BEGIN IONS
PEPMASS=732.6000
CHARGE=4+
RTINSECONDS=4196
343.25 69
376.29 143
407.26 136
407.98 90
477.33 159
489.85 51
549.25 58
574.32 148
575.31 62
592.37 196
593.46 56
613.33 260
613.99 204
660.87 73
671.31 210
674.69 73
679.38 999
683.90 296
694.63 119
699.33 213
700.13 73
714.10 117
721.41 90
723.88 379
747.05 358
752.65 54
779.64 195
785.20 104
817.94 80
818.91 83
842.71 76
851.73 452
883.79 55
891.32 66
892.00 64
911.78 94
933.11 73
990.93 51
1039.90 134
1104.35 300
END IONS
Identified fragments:
376.29: y_1
477.33: y_2
592.37: y_3
721.41: y_4
851.73: y_11++
343.25: b_1
407.26: b_3++
613.33: b_7++
1039.90: b_13++
1104.35: b_14++
842.71: b_11-H3PO4++
933.11: b_12-H3PO4++
990.93: b_13-H3PO4++
593.46: y_3 iso1
Peptide: [+229.1629]-LLK[+229.1629]PGEEPS[+79.9663]EYT[+79.9663]DEEDTK[+229.1629], 70%; alternatively [+229.1629]-LLK[+229.1629]PGEEPSEY[+79.9663]T[+79.9663]DEEDTK[+229.1629], 15%; alternatively [+229.1629]-LLK[+229.1629]PGEEPS[+79.9663]EY[+79.9663]TDEEDTK[+229.1629], 10%
The doubt is over which residue is modified.
Taxon: Homo sapiens

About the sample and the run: Sampled organism(s): Homo sapiens. Enzymatic digestion was performed using trypsin. Setup: Orbitrap Fusion Lumos, CID. Fragments were measured at unit resolution, so match them within 0.5 m/z.